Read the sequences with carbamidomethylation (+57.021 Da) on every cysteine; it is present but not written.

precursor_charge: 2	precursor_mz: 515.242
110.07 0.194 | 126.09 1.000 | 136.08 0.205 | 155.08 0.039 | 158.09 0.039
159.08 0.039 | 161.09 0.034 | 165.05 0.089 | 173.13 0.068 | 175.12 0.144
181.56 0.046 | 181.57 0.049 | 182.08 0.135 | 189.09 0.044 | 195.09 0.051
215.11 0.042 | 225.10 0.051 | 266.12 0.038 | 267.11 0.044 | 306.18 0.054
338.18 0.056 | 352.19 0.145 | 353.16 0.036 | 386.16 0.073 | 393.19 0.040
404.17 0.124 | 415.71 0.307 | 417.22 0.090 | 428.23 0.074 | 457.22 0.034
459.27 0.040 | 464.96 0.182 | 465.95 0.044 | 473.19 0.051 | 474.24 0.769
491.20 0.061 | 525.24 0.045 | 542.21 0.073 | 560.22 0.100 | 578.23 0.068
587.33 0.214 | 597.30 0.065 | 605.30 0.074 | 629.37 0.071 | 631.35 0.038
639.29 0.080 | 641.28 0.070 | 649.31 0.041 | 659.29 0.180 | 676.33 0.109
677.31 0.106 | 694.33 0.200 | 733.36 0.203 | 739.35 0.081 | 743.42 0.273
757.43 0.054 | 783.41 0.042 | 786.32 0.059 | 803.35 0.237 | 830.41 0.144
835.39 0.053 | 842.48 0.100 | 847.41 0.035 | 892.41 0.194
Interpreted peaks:
175.12  y1
338.18  y5 2+
835.39  y6
892.41  y7
195.09  b2
158.09  y1-NH3
110.07  imm H
Peptide matches:
#1 HGCCVLQR: highly likely
Molecular formula: C40H68N16O12S2 | Bond coverage: 4 of 7 | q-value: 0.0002 | Protein: Pumilio homology domain family member 4 (PUF4, P25339) | Position in protein: 721-728 | Precursor neutral mass: 1028.469 Da | Order not fixed by the main ion series: C4-Q7

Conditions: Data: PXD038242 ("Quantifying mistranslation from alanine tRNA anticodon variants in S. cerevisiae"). Organism of origin: Saccharomyces cerevisiae. Experimental condition: material: cells; medium: medium lacking leucine and uracil. Protease: trypsin. Tandem mass spectra were obtained on Orbitrap Eclipse by means of HCD fragmentation.